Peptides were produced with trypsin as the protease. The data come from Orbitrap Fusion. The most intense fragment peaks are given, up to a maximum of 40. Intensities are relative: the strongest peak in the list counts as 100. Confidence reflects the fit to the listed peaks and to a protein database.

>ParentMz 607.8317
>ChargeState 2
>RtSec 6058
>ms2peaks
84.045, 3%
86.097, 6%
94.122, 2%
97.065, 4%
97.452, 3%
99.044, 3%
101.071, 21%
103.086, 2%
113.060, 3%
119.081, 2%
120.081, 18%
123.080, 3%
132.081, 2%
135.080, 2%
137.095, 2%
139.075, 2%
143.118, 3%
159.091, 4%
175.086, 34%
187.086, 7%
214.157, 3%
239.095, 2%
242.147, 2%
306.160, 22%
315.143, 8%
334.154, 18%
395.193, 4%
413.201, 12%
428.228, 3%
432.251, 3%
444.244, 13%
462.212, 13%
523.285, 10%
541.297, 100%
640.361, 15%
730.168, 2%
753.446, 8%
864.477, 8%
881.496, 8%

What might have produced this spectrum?
1. FWQLVPPAEK: 99%

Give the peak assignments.
84.045	imm E-H2O
86.097	imm L/I
101.071	imm Q
120.081	imm F
159.091	imm W
242.147	internal-QL
306.160	a2
315.143	internal-WQ
334.154	b2
395.193	internal-PPAE
428.228	internal-WQL
432.251	y8-H2O^2
444.244	y4
462.212	b3
523.285	y5-H2O
541.297	y5
640.361	y6
753.446	y7
864.477	y8-NH3

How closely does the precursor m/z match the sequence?
Calc. m/z 607.8320, error -0.6 ppm.

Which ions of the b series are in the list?
b2 and b3.

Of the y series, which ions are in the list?
y4, y5, y6 and y7.

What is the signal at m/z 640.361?
m/z 640.361 represents y6, namely the last 6 residues (VPPAEK), charge 1+.